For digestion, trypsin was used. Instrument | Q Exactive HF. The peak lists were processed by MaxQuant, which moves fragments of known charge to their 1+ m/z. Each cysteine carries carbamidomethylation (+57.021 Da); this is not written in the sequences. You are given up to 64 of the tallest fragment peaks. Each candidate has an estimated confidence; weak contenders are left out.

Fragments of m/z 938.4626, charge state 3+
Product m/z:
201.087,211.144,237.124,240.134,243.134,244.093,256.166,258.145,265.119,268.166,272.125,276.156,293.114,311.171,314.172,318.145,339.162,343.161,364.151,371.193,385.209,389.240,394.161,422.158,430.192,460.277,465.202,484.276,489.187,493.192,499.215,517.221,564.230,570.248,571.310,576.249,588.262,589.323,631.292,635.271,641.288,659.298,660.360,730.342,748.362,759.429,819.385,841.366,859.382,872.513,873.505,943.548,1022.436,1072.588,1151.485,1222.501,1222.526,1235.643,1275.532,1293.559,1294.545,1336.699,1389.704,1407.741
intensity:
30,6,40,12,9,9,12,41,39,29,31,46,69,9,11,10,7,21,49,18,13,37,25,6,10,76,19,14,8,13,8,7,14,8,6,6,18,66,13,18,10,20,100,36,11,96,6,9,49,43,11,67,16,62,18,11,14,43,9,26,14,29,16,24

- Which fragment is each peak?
  y6 660.360 | y7 759.429 | y4 460.277 | internal EY 293.114 | y9 943.548 | y5 589.323 | y10 1072.588 | internal AEY 364.151 | b10 859.382 | y2 276.156 | y8 872.513 | y11 1235.643 | y2-H2O 258.145 | internal TY-CO 237.124 | internal TY 265.119 | y3 389.240 | b9 730.342 | internal AAE 272.125 | internal AE 201.087 | y12 1336.699 | b14 1293.559 | internal TYE 394.161 | y13 1407.741 | b4 343.161 | b8 659.298 | internal VAEA 371.193 | b12 1151.485 | b7 588.262 | y13-H2O 1389.704 | b11 1022.436 | b13 1222.526 | internal AEYE 493.192 | internal EAAL 385.209 | internal AAL 256.166 | internal EAL 314.172 | b8-H2O 641.288 | b5 430.192 | b10-H2O 841.366 | internal IE 243.134 | b14-H2O 1275.532 | internal AGD 244.093 | b7-H2O 570.248 | b6-H2O 499.215 | b6 517.221 | y5-H2O 571.310 | internal EYE 422.158

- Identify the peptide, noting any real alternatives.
  VAGDSSAAAEYEAALATYEALVAEAIEK - confident, 99%

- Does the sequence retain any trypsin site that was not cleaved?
  Zero.

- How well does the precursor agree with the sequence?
  Calculation gives m/z 938.4624, hence an error of +0.2 ppm.

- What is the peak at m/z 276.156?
  Ion: y2. m/z: 276.156. Corresponds to the last 2 residues (EK), charge 1+.